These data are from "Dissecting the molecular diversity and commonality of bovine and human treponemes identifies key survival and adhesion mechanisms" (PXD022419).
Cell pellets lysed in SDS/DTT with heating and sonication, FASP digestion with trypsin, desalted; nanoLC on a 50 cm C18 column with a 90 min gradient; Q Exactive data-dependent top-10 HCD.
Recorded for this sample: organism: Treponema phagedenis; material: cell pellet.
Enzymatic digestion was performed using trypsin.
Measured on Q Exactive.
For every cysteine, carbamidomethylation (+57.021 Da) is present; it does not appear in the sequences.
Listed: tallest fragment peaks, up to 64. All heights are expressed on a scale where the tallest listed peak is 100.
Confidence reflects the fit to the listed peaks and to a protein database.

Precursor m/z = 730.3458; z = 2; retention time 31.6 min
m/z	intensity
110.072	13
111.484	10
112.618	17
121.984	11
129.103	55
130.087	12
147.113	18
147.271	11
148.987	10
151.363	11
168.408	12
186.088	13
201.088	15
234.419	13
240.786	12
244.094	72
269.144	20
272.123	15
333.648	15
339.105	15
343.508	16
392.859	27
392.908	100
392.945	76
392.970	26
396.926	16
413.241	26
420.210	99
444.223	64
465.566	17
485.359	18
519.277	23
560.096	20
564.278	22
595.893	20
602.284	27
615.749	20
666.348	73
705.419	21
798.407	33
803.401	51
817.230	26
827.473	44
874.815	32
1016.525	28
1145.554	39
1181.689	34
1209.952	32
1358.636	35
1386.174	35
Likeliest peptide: GDAAEVNHFVSGEK - very strong, 99%
Error: +2.1 ppm
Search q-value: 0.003
Measured neutral mass: 1458.677 Da
Order not fixed by the main ion series: G1-A3, V6-N7, S11-E13
Peak labels:
m/z 147.113: y1
m/z 420.210: y4
m/z 519.277: y5
m/z 666.348: y6
m/z 803.401: y7
m/z 1016.525: y9
m/z 1145.554: y10
m/z 244.094: b3
m/z 129.103: y1-H2O
m/z 130.087: y1-NH3
m/z 564.278: y10-H2O^2
m/z 272.123: internal AAE
m/z 110.072: imm. H